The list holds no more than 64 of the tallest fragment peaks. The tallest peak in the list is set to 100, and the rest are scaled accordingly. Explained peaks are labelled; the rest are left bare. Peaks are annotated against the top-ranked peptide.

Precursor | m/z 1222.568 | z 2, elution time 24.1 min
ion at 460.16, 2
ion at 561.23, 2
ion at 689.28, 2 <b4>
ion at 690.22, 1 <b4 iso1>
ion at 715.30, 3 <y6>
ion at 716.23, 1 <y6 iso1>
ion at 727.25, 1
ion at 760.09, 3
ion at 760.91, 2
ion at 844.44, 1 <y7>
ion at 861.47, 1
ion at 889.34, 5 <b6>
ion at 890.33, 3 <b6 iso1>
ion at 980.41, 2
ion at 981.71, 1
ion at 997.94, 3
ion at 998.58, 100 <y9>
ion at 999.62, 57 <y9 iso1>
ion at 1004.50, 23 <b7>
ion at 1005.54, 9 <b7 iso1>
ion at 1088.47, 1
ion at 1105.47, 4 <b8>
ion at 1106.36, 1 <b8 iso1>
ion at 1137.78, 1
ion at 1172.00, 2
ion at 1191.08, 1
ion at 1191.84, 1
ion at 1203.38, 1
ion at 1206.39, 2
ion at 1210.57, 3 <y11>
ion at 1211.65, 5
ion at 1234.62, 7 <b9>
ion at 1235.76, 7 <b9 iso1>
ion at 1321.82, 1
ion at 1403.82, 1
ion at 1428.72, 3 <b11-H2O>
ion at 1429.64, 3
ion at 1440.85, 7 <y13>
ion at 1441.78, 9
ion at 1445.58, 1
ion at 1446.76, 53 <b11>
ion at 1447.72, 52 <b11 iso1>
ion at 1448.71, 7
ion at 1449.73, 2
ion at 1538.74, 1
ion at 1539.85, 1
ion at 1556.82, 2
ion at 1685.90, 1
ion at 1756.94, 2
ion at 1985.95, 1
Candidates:
* [TMT6plex]-TETQAEDTEPDPGESK[Acetyl]GEPR, 99%
Share of listed intensity explained: 84%; Cleavages seen: 8 of 19; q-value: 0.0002; Protein match: CREB-binding protein (CREBBP, Q92793); Protein positions: 999-1018; Organism: Homo sapiens

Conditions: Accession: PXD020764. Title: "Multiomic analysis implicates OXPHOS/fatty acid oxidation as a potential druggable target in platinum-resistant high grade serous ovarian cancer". This sample is of Homo sapiens origin. The protease here was trypsin. Acquisition: CID on Orbitrap Fusion. Fragment masses are of low resolution, good to about 0.5 m/z.